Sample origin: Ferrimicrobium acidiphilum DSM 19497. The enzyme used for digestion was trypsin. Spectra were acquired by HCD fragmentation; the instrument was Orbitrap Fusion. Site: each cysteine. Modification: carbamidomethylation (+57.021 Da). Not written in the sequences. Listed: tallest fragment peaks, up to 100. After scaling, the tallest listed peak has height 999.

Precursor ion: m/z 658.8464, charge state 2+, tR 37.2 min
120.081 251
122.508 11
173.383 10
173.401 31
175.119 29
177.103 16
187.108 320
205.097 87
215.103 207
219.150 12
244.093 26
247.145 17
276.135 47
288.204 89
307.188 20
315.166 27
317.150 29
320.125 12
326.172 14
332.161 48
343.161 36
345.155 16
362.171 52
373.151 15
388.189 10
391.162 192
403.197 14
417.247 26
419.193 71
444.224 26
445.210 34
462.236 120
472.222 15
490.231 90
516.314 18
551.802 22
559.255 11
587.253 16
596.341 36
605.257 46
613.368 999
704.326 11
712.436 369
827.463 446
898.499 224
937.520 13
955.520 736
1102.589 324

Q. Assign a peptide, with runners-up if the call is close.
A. DVFGADVPVELR (confidence 99%)

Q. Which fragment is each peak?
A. {"120.081": "imm. F", "175.119": "y1", "177.103": "int FG-CO", "187.108": "a2", "205.097": "int FG", "215.103": "b2", "219.150": "int VF-CO", "244.093": "int GAD", "247.145": "int VF", "276.135": "int FGA", "288.204": "y2", "326.172": "int PVE", "343.161": "int GADV", "362.171": "b3", "391.162": "int FGAD", "417.247": "y3", "419.193": "b4", "462.236": "a5", "472.222": "b5-H2O", "490.231": "b5", "516.314": "y4", "551.802": "y10++", "596.341": "y5-NH3", "605.257": "b6", "613.368": "y5", "704.326": "b7", "712.436": "y6", "827.463": "y7", "898.499": "y8", "937.520": "y9-H2O", "955.520": "y9", "1102.589": "y10"}

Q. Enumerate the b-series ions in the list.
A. b2, b3, b4, b5, b6 and b7.

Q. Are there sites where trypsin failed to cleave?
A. There are none.

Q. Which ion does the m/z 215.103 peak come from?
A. The ion b2 gives the peak at m/z 215.103; it corresponds to the first 2 residues (DV), charge 1+.

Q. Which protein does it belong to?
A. Malate dehydrogenase (mdh, A0A0D8FV66), residues 28 to 39.